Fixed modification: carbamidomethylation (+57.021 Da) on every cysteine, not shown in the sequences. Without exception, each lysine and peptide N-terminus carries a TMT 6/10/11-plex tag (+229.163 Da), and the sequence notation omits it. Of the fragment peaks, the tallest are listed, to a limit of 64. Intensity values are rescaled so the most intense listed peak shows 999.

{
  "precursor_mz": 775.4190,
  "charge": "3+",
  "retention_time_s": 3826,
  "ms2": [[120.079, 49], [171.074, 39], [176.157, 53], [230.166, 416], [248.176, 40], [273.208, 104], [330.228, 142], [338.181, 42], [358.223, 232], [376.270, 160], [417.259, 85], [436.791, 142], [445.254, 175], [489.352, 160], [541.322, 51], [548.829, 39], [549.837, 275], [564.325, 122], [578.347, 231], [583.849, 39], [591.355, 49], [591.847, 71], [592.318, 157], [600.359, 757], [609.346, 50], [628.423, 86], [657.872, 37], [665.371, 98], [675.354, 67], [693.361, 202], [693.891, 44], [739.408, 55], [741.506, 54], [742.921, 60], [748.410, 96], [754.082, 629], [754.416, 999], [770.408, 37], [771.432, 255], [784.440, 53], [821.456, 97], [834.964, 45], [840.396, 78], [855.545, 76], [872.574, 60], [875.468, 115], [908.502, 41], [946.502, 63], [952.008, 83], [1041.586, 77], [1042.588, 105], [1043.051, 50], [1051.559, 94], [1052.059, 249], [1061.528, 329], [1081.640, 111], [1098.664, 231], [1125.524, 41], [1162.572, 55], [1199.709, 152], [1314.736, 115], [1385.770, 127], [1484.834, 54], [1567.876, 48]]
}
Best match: QSFTM(+15.99)VADTPENLRLK
Confidence in the match: very strong
Error: -11.2 ppm
Cleavages seen: 12 of 15
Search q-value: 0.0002
Neutral mass: 2323.235 Da
Peak annotations: 120.079 -> immonium F, 230.166 -> cleaved tag, 330.228 -> a1, 358.223 -> b1, 376.270 -> y1, 417.259 -> a2, 436.791 -> y5++, 445.254 -> b2, 489.352 -> y2, 541.322 -> y7-NH3++, 549.837 -> y7++, 564.325 -> a3, 591.355 -> y8-H2O++, 591.847 -> y8-NH3++, 592.318 -> b3, 600.359 -> y8++, 628.423 -> y3-NH3, 657.872 -> y9++, 665.371 -> a4, 675.354 -> b4-H2O, 693.361 -> b4, 741.506 -> y4-NH3, 742.921 -> y11++, 754.082 -> precursor-CH4SO+++, 754.416 -> precursor-CH4SO+++ isotope, 840.396 -> b5, 855.545 -> y5-NH3, 872.574 -> y5, 875.468 -> b6-CH4SO, 946.502 -> b7-CH4SO, 1061.528 -> b8-CH4SO, 1081.640 -> y7-NH3, 1098.664 -> y7, 1125.524 -> b8, 1162.572 -> b9-CH4SO, 1199.709 -> y8, 1314.736 -> y9, 1385.770 -> y10, 1484.834 -> y11, 1567.876 -> y12-CH4SO

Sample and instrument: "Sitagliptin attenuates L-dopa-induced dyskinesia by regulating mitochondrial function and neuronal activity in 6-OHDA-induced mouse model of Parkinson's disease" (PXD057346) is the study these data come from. The sample is from Mus musculus. Sample details: run type: fraction series; material: striatum; mixed conditions: vehicle + L-dopa and sitagliptin + L-dopa; fraction: fraction 07. The enzyme used for digestion was trypsin. The fragmentation method was HCD, and the measurements were made on Orbitrap Exploris 240.